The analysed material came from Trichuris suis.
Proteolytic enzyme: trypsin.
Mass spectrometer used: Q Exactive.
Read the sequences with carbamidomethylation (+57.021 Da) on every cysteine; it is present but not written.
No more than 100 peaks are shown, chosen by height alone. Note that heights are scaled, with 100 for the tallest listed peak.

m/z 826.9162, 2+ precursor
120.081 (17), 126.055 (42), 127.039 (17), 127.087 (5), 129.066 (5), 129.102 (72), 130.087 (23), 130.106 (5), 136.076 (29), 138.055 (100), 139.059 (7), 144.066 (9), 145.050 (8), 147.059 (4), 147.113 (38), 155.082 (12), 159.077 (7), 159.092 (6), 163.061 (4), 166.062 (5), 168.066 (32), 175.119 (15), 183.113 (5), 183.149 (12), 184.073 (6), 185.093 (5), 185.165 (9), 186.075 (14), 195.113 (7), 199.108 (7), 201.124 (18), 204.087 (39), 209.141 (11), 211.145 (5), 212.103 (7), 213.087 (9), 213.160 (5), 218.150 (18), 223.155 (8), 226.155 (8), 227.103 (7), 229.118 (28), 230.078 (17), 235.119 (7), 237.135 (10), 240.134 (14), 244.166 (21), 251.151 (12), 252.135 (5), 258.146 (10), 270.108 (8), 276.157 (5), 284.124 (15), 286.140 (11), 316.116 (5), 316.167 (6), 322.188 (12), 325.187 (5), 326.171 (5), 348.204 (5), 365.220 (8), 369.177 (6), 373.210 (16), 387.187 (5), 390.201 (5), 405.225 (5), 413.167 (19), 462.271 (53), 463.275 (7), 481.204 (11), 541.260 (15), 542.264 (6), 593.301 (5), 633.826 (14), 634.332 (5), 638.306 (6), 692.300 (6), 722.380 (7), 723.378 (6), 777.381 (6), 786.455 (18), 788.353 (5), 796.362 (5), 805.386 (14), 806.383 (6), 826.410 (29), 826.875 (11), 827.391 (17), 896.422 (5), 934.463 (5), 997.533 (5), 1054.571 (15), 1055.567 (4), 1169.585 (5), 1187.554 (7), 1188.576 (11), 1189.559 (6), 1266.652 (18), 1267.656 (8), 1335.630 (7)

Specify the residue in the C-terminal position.
Lysine (K)

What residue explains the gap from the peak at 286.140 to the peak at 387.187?
For a gap of 101.047, the match is threonine (T), with residue mass 101.048.

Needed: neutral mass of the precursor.
Take the m/z, subtract 1.00728, multiply what remains by 2, and you get 1651.818 Da.

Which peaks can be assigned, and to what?
| m/z | ion |
|---|---|
| 147.113 | y1 +K |
| 218.150 | y2 +A |
| 365.220 | y3 +F |
| 462.271 | y4 +P |
| 786.455 | y7 +PNI |
| 997.533 | y9 +PN |
| 1054.571 | y10 +G |
| 1169.585 | y11 +D |
| 1266.652 | y12 +P |
| 633.826 | y12^2 |
| 777.381 | y15^2 +EGT |
| 229.118 | b2 +VE |
| 286.140 | b3 +G |
| 387.187 | b4 +T |
| 129.102 | y1-18 |
| 130.087 | y1-17 |
| 369.177 | b4-18 |
| 201.124 | a2 |
| 258.146 | a3 |
| 270.108 | int PDG |
| 316.167 | int PFA |
| 325.187 | int PNI |
| 481.204 | int PDGPN |
| 120.081 | Imm-F |
| 130.106 | y1-18 13C |
| 463.275 | y4 13C |
| 634.332 | y12^2 13C |
| 1055.567 | y10 13C |
| 1267.656 | y12 13C |

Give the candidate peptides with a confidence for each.
VEGTPDGPNPNIPFAK
P(correct): 99%
Also possible: none

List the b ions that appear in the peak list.
b2, b3 and b4.

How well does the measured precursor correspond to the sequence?
A theoretical m/z of 826.9176 puts the error at -1.7 ppm.

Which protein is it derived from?
Uncharacterized protein (M514_00512, A0A085NRL3), residues 364 to 379; number of other genes with the same peptide: 1.

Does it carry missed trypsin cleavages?
Zero.